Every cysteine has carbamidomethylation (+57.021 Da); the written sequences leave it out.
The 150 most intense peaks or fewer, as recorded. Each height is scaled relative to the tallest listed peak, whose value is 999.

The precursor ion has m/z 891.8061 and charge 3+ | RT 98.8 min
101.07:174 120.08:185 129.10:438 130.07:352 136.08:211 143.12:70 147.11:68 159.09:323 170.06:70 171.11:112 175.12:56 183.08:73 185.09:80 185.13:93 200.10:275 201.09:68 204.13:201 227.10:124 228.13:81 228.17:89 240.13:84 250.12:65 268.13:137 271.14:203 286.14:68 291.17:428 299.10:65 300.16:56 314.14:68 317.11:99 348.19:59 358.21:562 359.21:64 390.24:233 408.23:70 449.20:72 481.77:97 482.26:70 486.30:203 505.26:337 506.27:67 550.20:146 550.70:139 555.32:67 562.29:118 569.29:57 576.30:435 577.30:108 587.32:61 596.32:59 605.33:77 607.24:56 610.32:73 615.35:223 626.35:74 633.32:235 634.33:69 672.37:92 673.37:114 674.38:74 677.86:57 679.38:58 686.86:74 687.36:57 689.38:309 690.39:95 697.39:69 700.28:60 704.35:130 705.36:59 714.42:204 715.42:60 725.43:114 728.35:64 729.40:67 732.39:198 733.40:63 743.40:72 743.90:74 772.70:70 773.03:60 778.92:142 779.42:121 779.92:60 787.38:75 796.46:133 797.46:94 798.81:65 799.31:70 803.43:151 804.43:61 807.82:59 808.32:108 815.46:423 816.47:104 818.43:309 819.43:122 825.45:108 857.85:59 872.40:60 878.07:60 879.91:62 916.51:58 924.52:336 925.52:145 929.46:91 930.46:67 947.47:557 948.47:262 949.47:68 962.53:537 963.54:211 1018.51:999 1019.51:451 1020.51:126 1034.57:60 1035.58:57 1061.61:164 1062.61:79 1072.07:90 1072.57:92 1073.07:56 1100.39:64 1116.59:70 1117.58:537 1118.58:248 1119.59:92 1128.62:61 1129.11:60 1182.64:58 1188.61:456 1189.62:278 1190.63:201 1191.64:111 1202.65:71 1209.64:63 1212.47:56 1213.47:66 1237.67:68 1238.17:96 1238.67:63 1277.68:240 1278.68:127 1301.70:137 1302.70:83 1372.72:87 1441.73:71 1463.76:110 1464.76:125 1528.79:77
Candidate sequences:
1) VKSPELAAQPSTYLAVAEELADVSGK, 99%
Mods: none | Elemental formula: C118H193N29O41 | Calculated monoisotopic mass: 2672.3909 Da | From protein: Retinol dehydrogenase 13 (RDH13, Q8NBN7) | Location: 261-286 | Taxon: Homo sapiens | Neutral mass: 2672.396 Da | Stretches of unproven order: V1-K2, S3-A7, P10-T12
Annotation: 101.07 imm Q, 129.10 y1-H2O, 136.08 imm Y, 143.12 internal AV-CO, 147.11 y1, 171.11 internal AV, 183.08 internal AE-H2O, 185.09 internal SP, 185.13 internal LA, 200.10 internal AQ, 201.09 internal AE, 204.13 y2, 227.10 internal PE, 228.17 b2, 268.13 internal PST-H2O, 271.14 internal AAQ, 286.14 internal PST, 291.17 y3, 300.16 internal VAE, 314.14 internal SPE, 348.19 internal YLA, 390.24 y4, 449.20 internal PSTY, 482.26 internal PELAA, 505.26 y5, 506.27 y5 isotope, 562.29 internal PSTYL, 576.30 y6, 577.30 y6 isotope, 596.32 b12-H2O++, 605.33 b12++, 610.32 internal PELAAQ, 633.32 internal PSTYLA, 634.33 internal PSTYLA isotope, 677.86 b13-H2O++, 686.86 b13++, 687.36 b13++ isotope, 689.38 y7, 690.39 y7 isotope, 725.43 b7, 743.40 b14++, 743.90 b14++ isotope, 778.92 b15++, 779.42 b15++ isotope, 779.92 b15++ 2nd isotope, 796.46 b8, 797.46 b8 isotope, 818.43 y8, 819.43 y8 isotope, 924.52 b9, 925.52 b9 isotope, 929.46 y9-H2O, 930.46 y9-H2O isotope, 947.47 y9, 948.47 y9 isotope, 949.47 y9 2nd isotope, 1018.51 y10, 1019.51 y10 isotope, 1020.51 y10 2nd isotope, 1117.58 y11, 1118.58 y11 isotope, 1119.59 y11 2nd isotope, 1188.61 y12, 1189.62 y12 isotope, 1209.64 b12, 1301.70 y13, 1302.70 y13 isotope, 1372.72 b13, 1464.76 y14

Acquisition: The origin of the sample is Homo sapiens. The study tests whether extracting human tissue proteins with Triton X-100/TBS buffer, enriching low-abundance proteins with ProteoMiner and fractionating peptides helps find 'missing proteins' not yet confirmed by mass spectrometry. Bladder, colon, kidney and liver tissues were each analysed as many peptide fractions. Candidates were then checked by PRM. Sample details: material: kidney tissue; method: LC-MS/MS, Q Exactive HF. The spectra were recorded with HCD fragmentation.